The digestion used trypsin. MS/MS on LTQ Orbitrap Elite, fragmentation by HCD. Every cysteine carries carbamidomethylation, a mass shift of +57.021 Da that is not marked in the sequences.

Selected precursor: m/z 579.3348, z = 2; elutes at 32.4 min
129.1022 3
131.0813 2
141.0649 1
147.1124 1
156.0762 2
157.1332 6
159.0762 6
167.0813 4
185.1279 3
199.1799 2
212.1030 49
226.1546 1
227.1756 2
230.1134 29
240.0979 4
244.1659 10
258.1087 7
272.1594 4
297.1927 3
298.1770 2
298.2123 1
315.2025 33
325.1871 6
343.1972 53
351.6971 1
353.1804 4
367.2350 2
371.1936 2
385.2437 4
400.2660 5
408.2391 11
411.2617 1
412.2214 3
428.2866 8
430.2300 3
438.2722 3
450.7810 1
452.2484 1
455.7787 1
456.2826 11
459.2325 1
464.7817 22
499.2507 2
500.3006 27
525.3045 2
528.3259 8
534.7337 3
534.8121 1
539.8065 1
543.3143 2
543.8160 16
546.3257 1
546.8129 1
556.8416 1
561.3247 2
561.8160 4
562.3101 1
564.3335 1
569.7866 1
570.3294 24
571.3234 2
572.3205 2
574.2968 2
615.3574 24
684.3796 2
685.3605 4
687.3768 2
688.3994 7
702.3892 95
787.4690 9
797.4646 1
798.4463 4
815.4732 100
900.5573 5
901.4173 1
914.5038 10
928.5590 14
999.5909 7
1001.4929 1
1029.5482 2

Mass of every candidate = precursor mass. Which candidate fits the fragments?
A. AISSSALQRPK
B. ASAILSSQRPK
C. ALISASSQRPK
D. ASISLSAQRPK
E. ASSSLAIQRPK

B, ASAILSSQRPK. Matched b and y ions per candidate: 8 for A, 20 for B, 14 for C, 10 for D and 9 for E.

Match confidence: very high, 99%
Matched peaks:
147.1124	y1
244.1659	y2
400.2660	y3
528.3259	y4
615.3574	y5
702.3892	y6
351.6971	y6(2+)
815.4732	y7
408.2391	y7(2+)
928.5590	y8
464.7817	y8(2+)
999.5909	y9
500.3006	y9(2+)
543.8160	y10(2+)
159.0762	b2
230.1134	b3
343.1972	b4
456.2826	b5
543.3143	b6
914.5038	b9
129.1022	y1-H2O
226.1546	y2-H2O
684.3796	y6-H2O
685.3605	y6-NH3
797.4646	y7-H2O
798.4463	y7-NH3
455.7787	y8-H2O(2+)
534.8121	y10-H2O(2+)
141.0649	b2-H2O
212.1030	b3-H2O
325.1871	b4-H2O
438.2722	b5-H2O
525.3045	b6-H2O
131.0813	a2
315.2025	a4
428.2866	a5
570.3294	precursor-H2O(2+)
157.1332	internal AI-CO
185.1279	internal AI
199.1799	internal IL-CO
227.1756	internal IL
272.1594	internal SAI
298.2123	internal AIL
385.2437	internal SAIL
459.2325	internal SSQR